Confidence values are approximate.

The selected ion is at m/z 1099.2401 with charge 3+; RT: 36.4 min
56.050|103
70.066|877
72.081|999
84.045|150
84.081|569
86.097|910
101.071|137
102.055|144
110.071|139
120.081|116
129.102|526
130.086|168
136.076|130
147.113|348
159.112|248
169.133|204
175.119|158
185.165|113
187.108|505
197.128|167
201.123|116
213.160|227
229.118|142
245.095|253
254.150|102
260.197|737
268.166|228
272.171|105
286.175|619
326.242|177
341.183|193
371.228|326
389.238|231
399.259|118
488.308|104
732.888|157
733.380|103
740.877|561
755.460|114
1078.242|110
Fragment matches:
m/z 147.113: y1+
m/z 260.197: y2+
m/z 389.238: y3+
m/z 488.308: y4+
m/z 755.460: y7+
m/z 187.108: b2+
m/z 286.175: b3+
m/z 399.259: b4+
m/z 732.888: b14++
m/z 129.102: y1-H2O+
m/z 130.086: y1-NH3+
m/z 371.228: y3-H2O+
m/z 268.166: b3-H2O+
m/z 159.112: a2+
m/z 169.133: internal-VP-CO
m/z 185.165: internal-VL-CO
m/z 197.128: internal-VP
m/z 201.123: internal-SL
m/z 213.160: internal-VL
m/z 229.118: internal-VE
m/z 245.095: internal-PM[Oxidation]
m/z 254.150: internal-GVP
m/z 341.183: internal-PDK
m/z 70.066: Imm-P
m/z 72.081: Imm-V
m/z 84.045: Imm-E-H2O
m/z 84.081: Imm-K-NH3
m/z 86.097: Imm-L/I
m/z 102.055: Imm-E
m/z 110.071: Imm-H
m/z 136.076: Imm-Y
Rank 1: SVVLM[Oxidation]SHLGRPDGVPM[Oxidation]PDKYSLEPVAVELK
Chance of being right: 0.90
Lower-ranked matches: none in contention
Backbone bonds with an ion: 9 of 29
Protein: Phosphoglycerate kinase 1 (PGK1, P00558)
Observed mass: 3294.698 Da

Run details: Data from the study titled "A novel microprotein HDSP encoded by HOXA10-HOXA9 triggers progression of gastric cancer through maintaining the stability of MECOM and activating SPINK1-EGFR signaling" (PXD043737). Derived from Homo sapiens. The digesting enzyme was trypsin. The fragmentation method was HCD, and the measurements were made on Q Exactive HF.